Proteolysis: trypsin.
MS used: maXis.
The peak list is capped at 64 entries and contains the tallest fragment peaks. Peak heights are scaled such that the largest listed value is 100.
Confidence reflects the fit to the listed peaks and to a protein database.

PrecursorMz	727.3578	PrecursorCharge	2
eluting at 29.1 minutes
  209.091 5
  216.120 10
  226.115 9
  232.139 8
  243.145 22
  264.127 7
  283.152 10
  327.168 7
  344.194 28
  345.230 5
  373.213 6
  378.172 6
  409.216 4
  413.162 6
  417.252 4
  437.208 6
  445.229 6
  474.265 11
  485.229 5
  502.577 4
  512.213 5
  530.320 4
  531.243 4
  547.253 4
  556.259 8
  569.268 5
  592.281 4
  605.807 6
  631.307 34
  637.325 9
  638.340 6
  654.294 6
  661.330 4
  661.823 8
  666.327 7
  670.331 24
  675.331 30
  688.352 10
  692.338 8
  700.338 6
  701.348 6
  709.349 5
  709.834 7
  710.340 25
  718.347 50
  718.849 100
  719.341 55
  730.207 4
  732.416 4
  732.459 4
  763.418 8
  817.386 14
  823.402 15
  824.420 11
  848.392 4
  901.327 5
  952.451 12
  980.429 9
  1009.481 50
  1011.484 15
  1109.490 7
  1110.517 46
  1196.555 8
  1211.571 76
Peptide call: NKTTGEWYEIGR, confident
Modifications: none | Mass error: +0.9 ppm | Intensity explained: 62% | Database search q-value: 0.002 | Measured neutral mass: 1452.701 Da | Residues the ladder does not order: G11-R12
Fragment assignments:
- 718.849: p-NH3++
- 1211.571: y10
- 718.347: p-H2O++
- 1009.481: y8
- 1110.517: y9
- 631.307: b6
- 344.194: b3
- 670.331: y11++
- 243.145: b2
- 823.402: y6
- 817.386: b7
- 952.451: y7
- 474.265: y4
- 980.429: b8
- 637.325: y5
- 226.115: b2-NH3
- 232.139: y2
- 661.823: y11-NH3++
- 1109.490: b9
- 327.168: b3-NH3
- 345.230: y3
- 485.229: b5-NH3
- 592.281: int(WYEI)
- 547.253: y9-NH3++
- 661.330: y11-H2O++